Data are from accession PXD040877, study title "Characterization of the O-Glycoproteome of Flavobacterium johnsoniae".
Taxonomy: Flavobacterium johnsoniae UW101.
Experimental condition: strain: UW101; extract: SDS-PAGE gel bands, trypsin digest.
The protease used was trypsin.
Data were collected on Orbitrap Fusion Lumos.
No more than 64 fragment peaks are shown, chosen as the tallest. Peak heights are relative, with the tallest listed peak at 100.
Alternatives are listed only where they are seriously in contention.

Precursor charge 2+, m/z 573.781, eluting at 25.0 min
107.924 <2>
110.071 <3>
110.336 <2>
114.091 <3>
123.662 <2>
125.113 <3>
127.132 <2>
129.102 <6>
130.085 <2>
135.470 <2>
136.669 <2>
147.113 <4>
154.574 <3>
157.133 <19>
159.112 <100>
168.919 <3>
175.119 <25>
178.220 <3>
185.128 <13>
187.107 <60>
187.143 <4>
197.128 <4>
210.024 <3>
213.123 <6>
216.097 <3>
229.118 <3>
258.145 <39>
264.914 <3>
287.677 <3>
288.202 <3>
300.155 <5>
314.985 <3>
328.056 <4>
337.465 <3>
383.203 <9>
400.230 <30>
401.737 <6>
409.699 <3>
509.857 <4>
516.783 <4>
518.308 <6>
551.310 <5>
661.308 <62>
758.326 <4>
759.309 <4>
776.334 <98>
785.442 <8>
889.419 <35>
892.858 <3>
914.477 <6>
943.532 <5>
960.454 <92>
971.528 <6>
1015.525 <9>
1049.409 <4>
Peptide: SVALDSC(+71.04)PQR, probability 75%
Observed mass: 1145.547 Da
Peak assignments:
159.112,a2
776.334,y6
960.454,y8
661.308,y5
187.107,b2
258.145,b3
889.419,y7
400.230,y3
175.119,y1
157.133,internal AL-CO
185.128,internal AL
383.203,y3-NH3
300.155,internal ALD
759.309,y6-NH3
758.326,y6-H2O
229.118,internal LD